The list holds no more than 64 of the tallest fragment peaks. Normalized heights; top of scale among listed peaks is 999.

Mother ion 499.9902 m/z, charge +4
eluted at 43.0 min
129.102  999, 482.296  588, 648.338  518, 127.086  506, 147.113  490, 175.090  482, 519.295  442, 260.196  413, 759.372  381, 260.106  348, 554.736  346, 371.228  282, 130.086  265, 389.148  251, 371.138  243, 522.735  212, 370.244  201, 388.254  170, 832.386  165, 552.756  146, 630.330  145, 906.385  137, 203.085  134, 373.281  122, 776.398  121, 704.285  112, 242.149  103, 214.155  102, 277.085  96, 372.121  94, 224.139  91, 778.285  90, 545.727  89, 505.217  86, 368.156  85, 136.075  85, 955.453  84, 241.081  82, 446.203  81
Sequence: AMKDEEKM[Oxidation]EIQEMQLK [50%]; else AMKDEEKM[Oxidation]ELQEMQLK [50%]
Observed mass: 1995.932 Da
Fragment matches (top candidate):
129.102  999 "y1-H2O", 482.296  588 "none", 648.338  518 "y5", 127.086  506 "none", 147.113  490 "y1", 175.090  482 "a2", 519.295  442 "y4", 260.196  413 "y2", 759.372  381 "y6-NH3", 260.106  348 "int MQ", 554.736  346 "b9(2+)", 371.228  282 "y3-NH3", 130.086  265 "y1-NH3", 389.148  251 "int QEM", 371.138  243 "int QEM-H2O", 522.735  212 "none", 370.244  201 "y3-H2O", 388.254  170 "y3", 832.386  165 "b7", 552.756  146 "none", 630.330  145 "y5-H2O", 906.385  137 "none", 203.085  134 "b2", 373.281  122 "none", 776.398  121 "y6", 704.285  112 "b6", 242.149  103 "int IQ", 214.155  102 "int IQ-CO", 277.085  96 "int M[Oxidation]E", 372.121  94 "none", 224.139  91 "none", 778.285  90 "none", 545.727  89 "b9-H2O(2+)", 505.217  86 "none", 368.156  85 "none", 136.075  85 "none", 955.453  84 "none", 241.081  82 "none", 446.203  81 "b4"

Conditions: The sample was prepared from Homo sapiens. Sample details: clinical group: histologically normal; time: adult; material: prostate; extract: basic reversed-phase peptide fractionation; method: basic reversed-phase fractionation, LTQ Orbitrap Elite; fraction: 23. Digestion enzyme: trypsin. Fragmented using HCD.